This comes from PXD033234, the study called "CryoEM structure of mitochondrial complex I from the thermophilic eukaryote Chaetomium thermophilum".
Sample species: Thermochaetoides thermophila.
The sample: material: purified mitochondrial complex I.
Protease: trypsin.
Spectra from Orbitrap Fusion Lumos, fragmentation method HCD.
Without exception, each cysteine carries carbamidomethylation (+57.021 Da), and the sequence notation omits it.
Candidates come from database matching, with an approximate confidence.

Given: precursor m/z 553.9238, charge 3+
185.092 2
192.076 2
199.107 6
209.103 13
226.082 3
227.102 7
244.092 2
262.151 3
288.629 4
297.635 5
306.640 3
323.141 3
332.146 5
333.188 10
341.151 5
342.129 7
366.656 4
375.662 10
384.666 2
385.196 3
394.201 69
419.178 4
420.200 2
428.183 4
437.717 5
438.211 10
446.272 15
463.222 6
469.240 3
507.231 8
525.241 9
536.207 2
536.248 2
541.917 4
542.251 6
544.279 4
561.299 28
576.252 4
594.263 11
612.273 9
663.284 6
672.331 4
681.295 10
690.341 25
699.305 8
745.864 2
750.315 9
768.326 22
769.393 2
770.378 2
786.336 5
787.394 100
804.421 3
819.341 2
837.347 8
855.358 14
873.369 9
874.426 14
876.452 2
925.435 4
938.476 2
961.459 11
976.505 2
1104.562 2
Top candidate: AHGTASSSSSPEDLASR (99%)
Mods: none
Formula: C65H106N22O29
Theoretical neutral mass: 1658.7496 Da
Explained intensity: 80%
Bonds covered: 12 of 16
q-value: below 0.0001
Measured neutral mass: 1658.750 Da
Residues whose order the peaks leave open: A1-H2, G3-A5, S16-R17
Assignments: y(2) = 262.151 | y(3) = 333.188 | y(4) = 446.272 | y(5) = 561.299 | y(6) = 690.341 | y(7) = 787.394 | y(7)(2+) = 394.201 | y(8) = 874.426 | y(8)(2+) = 437.717 | y(9) = 961.459 | b(2) = 209.103 | b(5) = 438.211 | b(6) = 525.241 | b(7) = 612.273 | b(7)(2+) = 306.640 | b(8) = 699.305 | b(9) = 786.336 | b(10) = 873.369 | y(6)-H2O = 672.331 | y(7)-H2O(2+) = 385.196 | b(5)-H2O = 420.200 | b(6)-H2O = 507.231 | b(7)-H2O = 594.263 | b(7)-H2O(2+) = 297.635 | b(8)-H2O = 681.295 | b(8)-H2O(2+) = 341.151 | b(9)-H2O = 768.326 | b(9)-H2O(2+) = 384.666 | b(10)-H2O = 855.358 | b(10)-H2O(2+) = 428.183 | SP internal = 185.092 | PE-CO internal = 199.107 | PE internal = 227.102 | PED internal = 342.129